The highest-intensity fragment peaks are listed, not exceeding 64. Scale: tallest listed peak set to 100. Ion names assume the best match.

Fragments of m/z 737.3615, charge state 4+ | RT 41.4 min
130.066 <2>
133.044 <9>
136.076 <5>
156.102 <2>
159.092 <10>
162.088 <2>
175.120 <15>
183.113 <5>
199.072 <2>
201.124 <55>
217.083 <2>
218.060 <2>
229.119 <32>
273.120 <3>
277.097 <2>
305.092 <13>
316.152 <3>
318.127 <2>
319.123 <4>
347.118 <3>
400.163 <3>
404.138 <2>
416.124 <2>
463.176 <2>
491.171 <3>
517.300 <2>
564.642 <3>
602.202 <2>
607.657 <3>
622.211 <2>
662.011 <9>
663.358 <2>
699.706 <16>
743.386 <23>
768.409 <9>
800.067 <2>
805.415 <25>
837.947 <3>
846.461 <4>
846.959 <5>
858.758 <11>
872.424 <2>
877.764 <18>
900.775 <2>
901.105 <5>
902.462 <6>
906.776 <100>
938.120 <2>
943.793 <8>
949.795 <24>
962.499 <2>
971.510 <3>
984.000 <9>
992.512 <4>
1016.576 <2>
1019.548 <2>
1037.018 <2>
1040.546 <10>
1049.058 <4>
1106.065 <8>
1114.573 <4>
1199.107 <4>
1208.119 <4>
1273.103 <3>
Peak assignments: {"906.78": "y21+++", "201.12": "a2", "229.12": "b2", "805.42": "y18+++", "949.80": "y22+++", "743.39": "y17+++", "877.76": "y20+++", "699.71": "y16+++", "175.12": "y1", "305.09": "int SGC[Carbamidomethyl]", "858.76": "y19+++", "159.09": "immonium W", "1040.55": "y16-NH3++", "768.41": "y12++", "133.04": "immonium C(cam)", "984.00": "y15-NH3++", "662.01": "y15+++", "1106.07": "y17-NH3++", "902.46": "y14-NH3++", "136.08": "immonium Y", "846.96": "y13++ isotope", "319.12": "int C[Carbamidomethyl]W-CO", "1049.06": "y16++", "846.46": "y13++", "992.51": "y15++", "1199.11": "y18-NH3++", "1114.57": "y17++", "607.66": "y14+++", "316.15": "b3", "564.64": "y13+++", "837.95": "y13-NH3++", "491.17": "int SGC[Carbamidomethyl]W", "347.12": "int C[Carbamidomethyl]W", "218.06": "int GC[Carbamidomethyl]", "199.07": "int ES-H2O", "404.14": "int GC[Carbamidomethyl]W", "1016.58": "y8-NH3", "517.30": "y8++", "318.13": "int WM", "217.08": "int ES"}
First choice: VESGC[Carbamidomethyl]WMLYERPNYQGQQYLLRR
Est. probability: 0.99
Modifications: carbamidomethylation on C5
Molecular formula: C130H196N38O37S2
Error: +3.5 ppm
Intensity explained: 88%
Bond coverage: 13 of 22
Taxon: Homo sapiens
Observed mass: 2945.417 Da
Order taken from the database: P12-Q15, G16-R22

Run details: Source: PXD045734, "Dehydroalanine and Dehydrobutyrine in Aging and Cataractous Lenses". The sample was sourced from Homo sapiens. Recorded for this sample: material: lens fiber cells; extract: urea-insoluble fraction; lens region: inner nucleus. The protein sample was treated with trypsin for digestion. Acquired on Q Exactive with HCD.